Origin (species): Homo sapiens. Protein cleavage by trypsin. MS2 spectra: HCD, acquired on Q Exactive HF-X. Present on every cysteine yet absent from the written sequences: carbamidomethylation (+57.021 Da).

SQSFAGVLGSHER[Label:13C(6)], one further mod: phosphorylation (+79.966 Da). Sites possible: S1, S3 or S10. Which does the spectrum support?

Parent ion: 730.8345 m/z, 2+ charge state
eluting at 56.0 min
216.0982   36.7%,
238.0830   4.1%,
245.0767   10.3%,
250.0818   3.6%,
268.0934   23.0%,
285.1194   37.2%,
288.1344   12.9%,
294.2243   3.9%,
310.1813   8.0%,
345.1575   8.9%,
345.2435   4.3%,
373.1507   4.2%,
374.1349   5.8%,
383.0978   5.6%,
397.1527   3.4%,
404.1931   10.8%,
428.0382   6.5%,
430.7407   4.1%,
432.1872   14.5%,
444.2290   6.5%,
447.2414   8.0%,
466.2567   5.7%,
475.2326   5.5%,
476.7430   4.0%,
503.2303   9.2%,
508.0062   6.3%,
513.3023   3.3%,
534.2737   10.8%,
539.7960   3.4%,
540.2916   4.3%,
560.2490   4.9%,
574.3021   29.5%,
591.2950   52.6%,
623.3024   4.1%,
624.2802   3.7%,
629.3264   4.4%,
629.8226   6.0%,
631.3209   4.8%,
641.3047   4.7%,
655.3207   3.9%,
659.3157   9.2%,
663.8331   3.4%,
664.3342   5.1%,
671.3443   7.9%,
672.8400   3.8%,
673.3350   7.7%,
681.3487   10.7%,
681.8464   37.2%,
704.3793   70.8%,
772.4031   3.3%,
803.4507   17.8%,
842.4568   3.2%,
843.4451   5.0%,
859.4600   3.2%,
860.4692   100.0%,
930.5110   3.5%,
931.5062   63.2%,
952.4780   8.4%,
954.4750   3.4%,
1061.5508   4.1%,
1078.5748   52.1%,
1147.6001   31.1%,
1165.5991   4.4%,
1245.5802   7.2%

Ion(s) b2 at 216.0982 and y11 at 1245.5802: match for S3, no match for S1. ion(s): y6 at 704.3793, y8 at 860.4692 and y9 at 931.5062 | fits: S3 | does not fit: S10. The answer is S3, corresponding to SQS[Phospho]FAGVLGSHER[Label:13C(6)].

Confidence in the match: 99%
Explained peaks:
* 216.0982 = b2
* 285.1194 = b3-H3PO4
* 310.1813 = y2
* 383.0978 = b3
* 430.7407 = y8²⁺
* 432.1872 = b4-H3PO4
* 447.2414 = y3
* 466.2567 = y9²⁺
* 503.2303 = b5-H3PO4
* 534.2737 = y4
* 539.7960 = y10²⁺
* 560.2490 = b6-H3PO4
* 574.3021 = y11-H3PO4²⁺
* 591.2950 = y5
* 659.3157 = b7-H3PO4
* 681.8464 = precursor-H3PO4²⁺
* 704.3793 = y6
* 772.4031 = b8-H3PO4
* 803.4507 = y7
* 842.4568 = y8-H2O
* 843.4451 = y8-NH3
* 860.4692 = y8
* 931.5062 = y9
* 1061.5508 = y10-NH3
* 1078.5748 = y10
* 1147.6001 = y11-H3PO4
* 1245.5802 = y11